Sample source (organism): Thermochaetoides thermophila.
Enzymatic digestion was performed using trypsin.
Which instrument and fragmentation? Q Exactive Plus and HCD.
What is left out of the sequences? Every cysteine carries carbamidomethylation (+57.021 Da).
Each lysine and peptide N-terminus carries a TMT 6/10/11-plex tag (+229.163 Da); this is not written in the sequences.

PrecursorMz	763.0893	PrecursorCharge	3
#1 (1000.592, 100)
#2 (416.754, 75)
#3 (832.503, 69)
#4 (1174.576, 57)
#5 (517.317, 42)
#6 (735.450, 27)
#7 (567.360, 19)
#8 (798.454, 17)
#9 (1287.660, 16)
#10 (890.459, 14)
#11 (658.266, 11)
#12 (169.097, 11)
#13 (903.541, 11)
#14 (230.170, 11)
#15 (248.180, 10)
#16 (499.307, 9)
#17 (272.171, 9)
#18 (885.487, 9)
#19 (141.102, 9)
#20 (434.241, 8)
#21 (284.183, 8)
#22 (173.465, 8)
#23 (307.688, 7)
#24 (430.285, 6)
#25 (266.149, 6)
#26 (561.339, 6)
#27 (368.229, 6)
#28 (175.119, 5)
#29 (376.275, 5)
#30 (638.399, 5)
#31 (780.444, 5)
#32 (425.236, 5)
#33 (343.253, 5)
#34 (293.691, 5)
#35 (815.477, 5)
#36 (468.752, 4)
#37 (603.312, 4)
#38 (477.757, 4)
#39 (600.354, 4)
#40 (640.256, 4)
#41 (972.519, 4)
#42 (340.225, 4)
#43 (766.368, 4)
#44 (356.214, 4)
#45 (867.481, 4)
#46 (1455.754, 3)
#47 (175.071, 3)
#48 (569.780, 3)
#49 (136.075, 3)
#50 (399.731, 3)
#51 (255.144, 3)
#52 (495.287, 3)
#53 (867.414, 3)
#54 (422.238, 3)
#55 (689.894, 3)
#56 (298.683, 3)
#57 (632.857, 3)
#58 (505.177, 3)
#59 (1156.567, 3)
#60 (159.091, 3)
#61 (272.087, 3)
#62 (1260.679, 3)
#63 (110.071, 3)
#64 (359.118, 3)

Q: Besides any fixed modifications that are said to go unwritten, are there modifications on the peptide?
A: No, none to report.

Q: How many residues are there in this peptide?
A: A total of 21 residues.

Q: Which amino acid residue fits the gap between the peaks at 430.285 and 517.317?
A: The residue mass of serine (S) is 87.032, which matches the gap of 87.032.

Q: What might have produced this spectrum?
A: LSSPPSSSSDLPAPPAPVVPR [99%]

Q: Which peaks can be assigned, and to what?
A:
- y1, 175.119
- y2, 272.171
- y5, 567.360
- y5^2, 284.183
- y6, 638.399
- y7, 735.450
- y7^2, 368.229
- y8, 832.503
- y8^2, 416.754
- y9, 903.541
- y10, 1000.592
- b1, 343.253
- b2, 430.285
- b3, 517.317
- b6, 798.454
- b7, 885.487
- b8, 972.519
- b10, 1174.576
- b11, 1287.660
- b13, 1455.754
- y2-NH3, 255.144
- y8-NH3, 815.477
- b3-H2O, 499.307
- b6-H2O, 780.444
- b7-H2O, 867.481
- b10-H2O, 1156.567
- PA-CO internal, 141.102
- PA internal, 169.097
- SS internal, 175.071
- PAP internal, 266.149
- PAPPA internal, 434.241
- PPAPVV internal, 561.339
- cleaved tag, 230.170

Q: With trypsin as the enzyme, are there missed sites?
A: No missed cleavages.